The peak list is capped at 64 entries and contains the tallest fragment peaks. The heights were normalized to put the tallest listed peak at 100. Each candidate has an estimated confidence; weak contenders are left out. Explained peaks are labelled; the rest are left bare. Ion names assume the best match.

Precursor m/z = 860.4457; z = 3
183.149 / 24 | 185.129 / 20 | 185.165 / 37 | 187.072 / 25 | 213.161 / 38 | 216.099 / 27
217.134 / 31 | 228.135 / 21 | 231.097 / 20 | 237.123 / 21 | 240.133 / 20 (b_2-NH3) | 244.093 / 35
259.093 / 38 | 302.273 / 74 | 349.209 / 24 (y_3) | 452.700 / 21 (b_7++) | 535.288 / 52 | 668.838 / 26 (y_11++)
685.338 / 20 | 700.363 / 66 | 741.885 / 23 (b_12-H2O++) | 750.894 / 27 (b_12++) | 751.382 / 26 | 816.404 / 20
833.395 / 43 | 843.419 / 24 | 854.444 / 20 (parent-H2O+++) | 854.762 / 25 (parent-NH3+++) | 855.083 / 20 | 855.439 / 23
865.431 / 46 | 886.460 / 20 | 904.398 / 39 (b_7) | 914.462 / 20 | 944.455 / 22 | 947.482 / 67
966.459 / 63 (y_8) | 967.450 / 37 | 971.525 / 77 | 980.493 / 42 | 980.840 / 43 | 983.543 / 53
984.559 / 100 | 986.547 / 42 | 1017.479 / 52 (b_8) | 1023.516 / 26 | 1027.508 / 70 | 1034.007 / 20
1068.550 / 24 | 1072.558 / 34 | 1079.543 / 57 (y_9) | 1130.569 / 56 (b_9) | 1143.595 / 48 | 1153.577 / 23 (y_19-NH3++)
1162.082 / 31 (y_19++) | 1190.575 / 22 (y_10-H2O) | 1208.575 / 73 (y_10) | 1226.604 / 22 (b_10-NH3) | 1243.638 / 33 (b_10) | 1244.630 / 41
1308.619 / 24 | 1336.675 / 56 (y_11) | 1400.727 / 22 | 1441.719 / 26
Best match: KQWSQMDIIIKEITQQMETTK
Reliability: highly likely
Mods: none
Formula: C112H187N29O36S2
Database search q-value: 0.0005
Protein: ATP synthase subunit b, chloroplastic (atpF, D1J795)
Location: 74-94
Taxon: Ectocarpus siliculosus
Observed mass: 2578.315 Da
Residues the ladder does not order: K1-Q2, W3-D7, T14-E18, T19-K21

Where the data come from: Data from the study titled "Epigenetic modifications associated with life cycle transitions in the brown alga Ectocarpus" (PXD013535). Species sampled: Ectocarpus siliculosus. Experimental condition: strain: Ec32; material: histones from isolated nuclei; extract: acid-extracted histones, SDS-PAGE gel band, protease digest. The protease here was trypsin. Mass spectrometer: Q Exactive HF-X. Fragmentation method: HCD.